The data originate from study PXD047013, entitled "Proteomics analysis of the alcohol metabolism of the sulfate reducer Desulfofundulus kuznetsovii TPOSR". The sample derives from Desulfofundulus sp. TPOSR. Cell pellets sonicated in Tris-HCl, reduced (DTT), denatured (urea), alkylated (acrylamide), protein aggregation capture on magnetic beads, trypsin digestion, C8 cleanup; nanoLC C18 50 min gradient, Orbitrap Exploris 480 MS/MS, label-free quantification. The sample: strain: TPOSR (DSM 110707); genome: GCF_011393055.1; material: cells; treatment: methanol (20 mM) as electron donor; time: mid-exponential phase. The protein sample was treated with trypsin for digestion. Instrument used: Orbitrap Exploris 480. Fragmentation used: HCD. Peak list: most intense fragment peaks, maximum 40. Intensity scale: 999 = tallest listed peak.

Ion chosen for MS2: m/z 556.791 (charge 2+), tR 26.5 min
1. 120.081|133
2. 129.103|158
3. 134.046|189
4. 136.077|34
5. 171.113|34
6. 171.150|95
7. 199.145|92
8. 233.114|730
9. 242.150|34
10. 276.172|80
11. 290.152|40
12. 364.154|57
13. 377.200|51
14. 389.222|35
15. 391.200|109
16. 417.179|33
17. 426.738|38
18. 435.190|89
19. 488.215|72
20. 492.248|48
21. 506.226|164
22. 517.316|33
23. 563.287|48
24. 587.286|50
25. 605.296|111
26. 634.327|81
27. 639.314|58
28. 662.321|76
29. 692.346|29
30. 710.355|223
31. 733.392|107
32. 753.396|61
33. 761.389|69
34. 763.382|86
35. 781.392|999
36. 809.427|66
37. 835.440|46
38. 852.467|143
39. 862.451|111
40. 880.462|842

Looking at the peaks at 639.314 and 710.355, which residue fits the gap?
The spacing of 71.041 matches alanine (A), whose residue mass is 71.037.

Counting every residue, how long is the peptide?
Number of residues: 10.

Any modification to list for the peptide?
No modification to report.

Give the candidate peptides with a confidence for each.
FKSEFAAVVD 90%

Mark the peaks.
immonium F at 120.08; y1+ at 134.05; AV internal at 171.11; VV-CO internal at 171.15; VV internal at 199.15; y2+ at 233.11; AAV internal at 242.15; b2+ at 276.17; FAA internal at 290.15; SEF internal at 364.15; FAAV internal at 389.22; b7++ at 391.20; SEFA internal at 435.19; b4+ at 492.25; b5+ at 639.31; b6-H2O+ at 692.35; b6+ at 710.36; a7+ at 753.40; b7-H2O+ at 763.38; b7+ at 781.39; a8+ at 852.47; b8-H2O+ at 862.45; b8+ at 880.46

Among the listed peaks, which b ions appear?
b2, b4, b5, b6, b7 and b8.

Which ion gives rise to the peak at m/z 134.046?
For m/z 134.046, the assignment is y1+: the last residue (D), charge 1+.

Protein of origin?
CO-methylating acetyl-CoA synthase (SAMN02745219_00980, A0A1M6DN89, Desulfofundulus thermosubterraneus), residues 455 to 464; the same sequence is also encoded elsewhere (other genes: 1).